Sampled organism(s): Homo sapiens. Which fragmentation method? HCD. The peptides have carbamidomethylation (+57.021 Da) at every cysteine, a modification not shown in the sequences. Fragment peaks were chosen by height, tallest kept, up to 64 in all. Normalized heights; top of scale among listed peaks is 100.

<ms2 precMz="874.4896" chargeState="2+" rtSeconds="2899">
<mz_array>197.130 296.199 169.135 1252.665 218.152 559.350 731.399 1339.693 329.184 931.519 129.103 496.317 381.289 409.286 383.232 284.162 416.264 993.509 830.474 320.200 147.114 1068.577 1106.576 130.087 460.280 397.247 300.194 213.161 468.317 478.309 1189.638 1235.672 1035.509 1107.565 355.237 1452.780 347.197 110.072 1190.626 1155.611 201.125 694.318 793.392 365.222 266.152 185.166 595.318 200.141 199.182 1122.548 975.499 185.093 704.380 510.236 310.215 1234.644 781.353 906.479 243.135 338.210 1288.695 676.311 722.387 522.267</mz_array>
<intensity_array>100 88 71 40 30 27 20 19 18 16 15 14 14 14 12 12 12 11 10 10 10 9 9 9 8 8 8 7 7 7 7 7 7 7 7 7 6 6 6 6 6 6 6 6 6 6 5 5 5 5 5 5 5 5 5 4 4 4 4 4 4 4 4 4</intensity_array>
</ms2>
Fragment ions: 147.114 y1, 218.152 y2, 347.197 y3, 460.280 y4, 559.350 y5, 731.399 y7, 830.474 y8, 931.519 y9, 1068.577 y10, 1155.611 y11, 1252.665 y12, 1339.693 y13, 1452.780 y14, 197.130 b2, 296.199 b3, 409.286 b4, 496.317 b5, 1189.638 b12, 595.318 b12^2, 1288.695 b13, 129.103 y1-H2O, 130.087 y1-NH3, 200.141 y2-H2O, 201.125 y2-NH3, 329.184 y3-H2O, 1234.644 y12-H2O, 478.309 b5-H2O, 169.135 a2, 381.289 a4, 185.093 int SP, 185.166 int VL-CO, 213.161 int VL, 243.135 int LE, 300.194 int VLS, 397.247 int VLSP, 522.267 int PSHTV, 110.072 immonium H
Leading candidate: PVVLSPSHTVGDVLEAK
P(correct): 0.99
Alternatives: none close
Modifications: none; Monoisotopic mass: 1746.9516 Da; Mass error: +7.5 ppm; Matched intensity: 78%; Source protein: Inosine-5'-monophosphate dehydrogenase 1 (IMPDH1, P20839); Neutral mass: 1746.965 Da